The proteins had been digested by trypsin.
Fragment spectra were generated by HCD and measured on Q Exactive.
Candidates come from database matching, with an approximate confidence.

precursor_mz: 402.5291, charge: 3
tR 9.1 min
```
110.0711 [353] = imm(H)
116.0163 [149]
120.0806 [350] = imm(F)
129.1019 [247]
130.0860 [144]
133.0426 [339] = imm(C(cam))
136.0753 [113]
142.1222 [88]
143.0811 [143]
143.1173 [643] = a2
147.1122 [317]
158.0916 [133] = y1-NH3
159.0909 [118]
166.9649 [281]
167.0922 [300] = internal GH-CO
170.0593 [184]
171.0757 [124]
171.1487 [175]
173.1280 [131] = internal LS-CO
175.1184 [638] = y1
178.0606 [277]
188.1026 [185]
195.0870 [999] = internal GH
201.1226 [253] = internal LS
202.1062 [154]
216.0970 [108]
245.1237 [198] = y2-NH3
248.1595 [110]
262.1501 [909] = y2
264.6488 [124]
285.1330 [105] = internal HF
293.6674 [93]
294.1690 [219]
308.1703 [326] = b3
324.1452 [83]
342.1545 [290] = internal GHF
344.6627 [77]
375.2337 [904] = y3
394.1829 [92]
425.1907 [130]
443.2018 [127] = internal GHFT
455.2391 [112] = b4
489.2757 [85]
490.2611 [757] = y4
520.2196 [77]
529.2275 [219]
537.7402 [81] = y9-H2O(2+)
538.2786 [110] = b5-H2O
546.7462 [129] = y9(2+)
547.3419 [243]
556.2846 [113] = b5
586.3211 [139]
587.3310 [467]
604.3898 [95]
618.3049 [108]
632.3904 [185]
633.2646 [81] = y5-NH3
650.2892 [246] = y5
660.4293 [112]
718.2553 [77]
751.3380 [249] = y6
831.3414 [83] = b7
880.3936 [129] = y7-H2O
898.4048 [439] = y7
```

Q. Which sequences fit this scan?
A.
- IGHFTC[+57.0215]DLSR | secure, 99%